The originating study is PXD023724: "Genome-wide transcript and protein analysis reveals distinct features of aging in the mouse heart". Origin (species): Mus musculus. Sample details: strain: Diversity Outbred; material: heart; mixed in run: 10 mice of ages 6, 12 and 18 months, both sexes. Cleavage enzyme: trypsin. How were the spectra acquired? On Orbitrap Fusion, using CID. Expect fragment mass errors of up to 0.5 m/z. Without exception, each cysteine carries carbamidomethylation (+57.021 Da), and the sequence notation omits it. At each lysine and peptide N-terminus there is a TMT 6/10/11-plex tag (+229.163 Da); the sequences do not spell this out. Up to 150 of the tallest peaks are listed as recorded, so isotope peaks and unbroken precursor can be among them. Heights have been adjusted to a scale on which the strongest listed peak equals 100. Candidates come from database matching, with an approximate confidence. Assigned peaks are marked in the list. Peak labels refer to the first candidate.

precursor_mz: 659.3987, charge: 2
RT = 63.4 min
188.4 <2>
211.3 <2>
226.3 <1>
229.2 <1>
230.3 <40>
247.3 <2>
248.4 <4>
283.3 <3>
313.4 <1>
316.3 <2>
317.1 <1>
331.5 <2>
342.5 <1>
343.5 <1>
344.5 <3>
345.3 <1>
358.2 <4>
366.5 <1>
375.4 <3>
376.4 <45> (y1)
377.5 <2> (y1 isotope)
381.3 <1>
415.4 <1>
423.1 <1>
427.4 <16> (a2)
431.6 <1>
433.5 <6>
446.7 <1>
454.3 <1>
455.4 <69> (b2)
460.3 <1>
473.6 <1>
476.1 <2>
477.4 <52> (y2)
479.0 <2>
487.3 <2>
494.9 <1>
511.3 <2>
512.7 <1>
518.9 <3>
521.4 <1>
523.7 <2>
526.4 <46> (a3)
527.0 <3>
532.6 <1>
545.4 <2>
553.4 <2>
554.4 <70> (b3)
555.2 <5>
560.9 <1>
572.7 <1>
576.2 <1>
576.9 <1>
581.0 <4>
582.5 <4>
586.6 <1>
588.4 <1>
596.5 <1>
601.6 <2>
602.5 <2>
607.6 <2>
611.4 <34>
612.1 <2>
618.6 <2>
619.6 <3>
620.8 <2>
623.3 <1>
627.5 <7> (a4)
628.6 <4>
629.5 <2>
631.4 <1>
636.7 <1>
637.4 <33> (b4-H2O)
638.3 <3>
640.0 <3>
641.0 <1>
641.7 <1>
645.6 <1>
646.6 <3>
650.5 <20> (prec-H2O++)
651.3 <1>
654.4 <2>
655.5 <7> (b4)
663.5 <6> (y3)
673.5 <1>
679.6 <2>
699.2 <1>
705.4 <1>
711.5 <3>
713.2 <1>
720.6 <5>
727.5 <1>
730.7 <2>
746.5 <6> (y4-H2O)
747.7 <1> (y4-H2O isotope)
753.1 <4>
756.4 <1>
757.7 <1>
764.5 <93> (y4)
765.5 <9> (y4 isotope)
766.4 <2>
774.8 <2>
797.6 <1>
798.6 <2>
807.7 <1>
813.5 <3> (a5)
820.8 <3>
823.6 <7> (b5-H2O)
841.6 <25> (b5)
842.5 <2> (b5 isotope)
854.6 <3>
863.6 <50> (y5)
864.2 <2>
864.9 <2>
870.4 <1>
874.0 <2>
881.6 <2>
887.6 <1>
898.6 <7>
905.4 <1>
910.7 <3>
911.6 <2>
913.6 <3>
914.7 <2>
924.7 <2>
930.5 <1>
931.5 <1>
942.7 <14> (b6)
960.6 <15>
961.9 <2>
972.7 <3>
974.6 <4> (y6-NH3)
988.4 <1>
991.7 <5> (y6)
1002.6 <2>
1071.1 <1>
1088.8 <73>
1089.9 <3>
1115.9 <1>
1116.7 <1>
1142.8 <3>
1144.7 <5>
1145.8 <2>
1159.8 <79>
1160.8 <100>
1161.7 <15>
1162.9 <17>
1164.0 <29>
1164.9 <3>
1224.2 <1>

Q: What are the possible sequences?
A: PQVTWTK - 0.99

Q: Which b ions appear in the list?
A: b2, b3, b4, b5 and b6.